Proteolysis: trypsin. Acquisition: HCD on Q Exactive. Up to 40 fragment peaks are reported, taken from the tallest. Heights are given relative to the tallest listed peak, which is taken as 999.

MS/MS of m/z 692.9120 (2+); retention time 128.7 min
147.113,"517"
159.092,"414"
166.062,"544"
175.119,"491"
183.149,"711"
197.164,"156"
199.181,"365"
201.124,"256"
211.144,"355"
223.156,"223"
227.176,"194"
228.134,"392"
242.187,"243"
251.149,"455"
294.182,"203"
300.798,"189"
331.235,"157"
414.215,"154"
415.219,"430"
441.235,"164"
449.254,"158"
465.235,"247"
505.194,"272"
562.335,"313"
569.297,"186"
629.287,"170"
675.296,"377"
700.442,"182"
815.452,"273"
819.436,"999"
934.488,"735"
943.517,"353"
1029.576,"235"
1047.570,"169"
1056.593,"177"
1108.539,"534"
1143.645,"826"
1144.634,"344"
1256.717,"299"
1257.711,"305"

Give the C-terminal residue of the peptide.
Arginine, symbol R.

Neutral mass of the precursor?
It comes to 1383.809 Da, via (m/z − 1.00728) × 2.

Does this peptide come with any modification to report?
No modifications to list.

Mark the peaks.
175.119 y1
242.187 b2
700.442 y6
815.452 y7
943.517 y8
1056.593 y9
1143.645 y10
1256.717 y11
1257.711 y11 13C

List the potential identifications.
KLSLQDVAELLR (secure, 99%)

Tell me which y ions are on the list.
y1, y6, y7, y8, y9, y10 and y11.

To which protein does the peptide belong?
Sirtuin 3 (Sirt3, A0A8I5XWT5), residues 70 to 81.

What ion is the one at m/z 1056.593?
The signal at m/z 1056.593 corresponds to y9, namely the last 9 residues (LQDVAELLR), charge 1+.

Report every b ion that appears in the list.
b2.